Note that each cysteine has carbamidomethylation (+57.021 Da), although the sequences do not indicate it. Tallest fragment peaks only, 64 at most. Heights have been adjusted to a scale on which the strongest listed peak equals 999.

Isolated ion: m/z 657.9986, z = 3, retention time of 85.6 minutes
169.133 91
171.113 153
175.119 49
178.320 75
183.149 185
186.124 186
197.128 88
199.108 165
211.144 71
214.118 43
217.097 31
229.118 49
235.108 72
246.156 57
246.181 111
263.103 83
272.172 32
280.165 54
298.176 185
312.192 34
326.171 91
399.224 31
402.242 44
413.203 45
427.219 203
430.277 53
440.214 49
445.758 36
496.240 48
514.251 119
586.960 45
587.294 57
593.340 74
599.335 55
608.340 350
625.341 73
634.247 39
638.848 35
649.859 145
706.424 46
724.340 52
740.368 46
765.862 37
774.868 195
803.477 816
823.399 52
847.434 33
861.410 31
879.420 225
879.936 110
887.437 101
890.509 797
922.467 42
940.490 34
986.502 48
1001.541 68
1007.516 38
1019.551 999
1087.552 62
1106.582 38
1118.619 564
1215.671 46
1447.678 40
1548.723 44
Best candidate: NVPITGSSETVFDHLEAR [fairly high]
Modifications: none
Calculated mass: 1970.9698 Da
Precursor error: +2.1 ppm
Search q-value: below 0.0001
Observed mass: 1970.974 Da
Stretches of unproven order: N1-V2, P3-I4, G6-E9, H14-E16
Matched peaks:
169.133 91 none
171.113 153 none
175.119 49 y1
178.320 75 none
183.149 185 none
186.124 186 a2
197.128 88 none
199.108 165 none
211.144 71 none
214.118 43 b2
217.097 31 none
229.118 49 none
235.108 72 none
246.156 57 y2
246.181 111 none
263.103 83 none
272.172 32 none
280.165 54 none
298.176 185 none
312.192 34 none
326.171 91 none
399.224 31 none
402.242 44 none
413.203 45 none
427.219 203 none
430.277 53 none
440.214 49 none
445.758 36 none
496.240 48 none
514.251 119 none
586.960 45 y16^3
587.294 57 y16^3 13C
593.340 74 none
599.335 55 none
608.340 350 none
625.341 73 y5
634.247 39 none
638.848 35 none
649.859 145 none
706.424 46 none
724.340 52 y13^2
740.368 46 y6
765.862 37 y14-18^2
774.868 195 y14^2
803.477 816 none
823.399 52 none
847.434 33 none
861.410 31 none
879.420 225 none
879.936 110 y16^2
887.437 101 y7
890.509 797 none
922.467 42 none
940.490 34 none
986.502 48 y8
1001.541 68 none
1007.516 38 none
1019.551 999 none
1087.552 62 y9
1106.582 38 none
1118.619 564 none
1215.671 46 none
1447.678 40 y13
1548.723 44 y14
Further peaks fit a co-eluting peptide: TPVESPLYALAR (2+), giving 199.108 b2, 298.176 b3, 427.219 b4, 430.277 y4, 514.251 b5, 593.340 y5, 706.424 y6, 803.477 y7, 890.509 y8, 1019.551 y9, 1118.619 y10, 1215.671 y11

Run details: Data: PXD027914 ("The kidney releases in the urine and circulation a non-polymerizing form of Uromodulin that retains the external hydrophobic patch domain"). Conditions of this sample: organism: Homo sapiens; method: Orbitrap Fusion Lumos, trypsin digest, EThcD. The protein sample was treated with trypsin for digestion. Spectra were acquired by HCD fragmentation.